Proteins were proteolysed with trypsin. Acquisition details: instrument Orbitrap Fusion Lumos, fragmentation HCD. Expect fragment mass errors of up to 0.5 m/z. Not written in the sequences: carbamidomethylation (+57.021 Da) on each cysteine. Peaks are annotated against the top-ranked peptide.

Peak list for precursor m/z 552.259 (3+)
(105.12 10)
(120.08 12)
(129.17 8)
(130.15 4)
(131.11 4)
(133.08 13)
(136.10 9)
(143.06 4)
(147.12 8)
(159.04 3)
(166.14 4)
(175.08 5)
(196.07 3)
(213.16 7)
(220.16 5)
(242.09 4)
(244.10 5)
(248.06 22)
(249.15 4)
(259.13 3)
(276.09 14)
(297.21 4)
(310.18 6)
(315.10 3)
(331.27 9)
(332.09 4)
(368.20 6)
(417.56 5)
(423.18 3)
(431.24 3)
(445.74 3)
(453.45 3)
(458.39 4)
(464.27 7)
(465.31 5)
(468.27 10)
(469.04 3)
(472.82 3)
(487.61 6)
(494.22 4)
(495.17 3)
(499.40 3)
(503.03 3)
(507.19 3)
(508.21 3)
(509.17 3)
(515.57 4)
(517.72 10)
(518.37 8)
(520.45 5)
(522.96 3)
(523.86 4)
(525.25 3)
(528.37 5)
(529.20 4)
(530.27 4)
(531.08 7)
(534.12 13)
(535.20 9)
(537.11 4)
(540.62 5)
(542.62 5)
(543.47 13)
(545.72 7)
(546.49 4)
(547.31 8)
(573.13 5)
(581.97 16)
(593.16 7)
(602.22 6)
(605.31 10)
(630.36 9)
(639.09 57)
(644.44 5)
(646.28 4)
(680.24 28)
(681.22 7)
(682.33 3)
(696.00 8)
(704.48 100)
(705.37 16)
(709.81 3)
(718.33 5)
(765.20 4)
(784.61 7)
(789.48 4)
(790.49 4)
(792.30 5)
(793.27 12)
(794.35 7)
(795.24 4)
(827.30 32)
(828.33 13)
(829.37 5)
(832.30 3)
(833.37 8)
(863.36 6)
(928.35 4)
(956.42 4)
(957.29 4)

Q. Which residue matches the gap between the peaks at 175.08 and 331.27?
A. Subtraction gives 156.19, which matches the residue mass of arginine (R) (156.10).

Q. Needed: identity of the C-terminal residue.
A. Arginine, R.

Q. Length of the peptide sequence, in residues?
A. 14 amino acid residues.

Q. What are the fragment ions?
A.
- y1, 175.08
- y2, 331.27
- y4, 547.31
- y8^2, 468.27
- y9^2, 517.72
- y10^2, 581.97
- y11^2, 639.09
- y12^2, 704.48
- b2, 248.06
- b11^2, 605.31

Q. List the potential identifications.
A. {"SCMNQVTVSTTDRR": "very strong"}

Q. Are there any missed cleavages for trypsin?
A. Yes: after R13 (1 in all).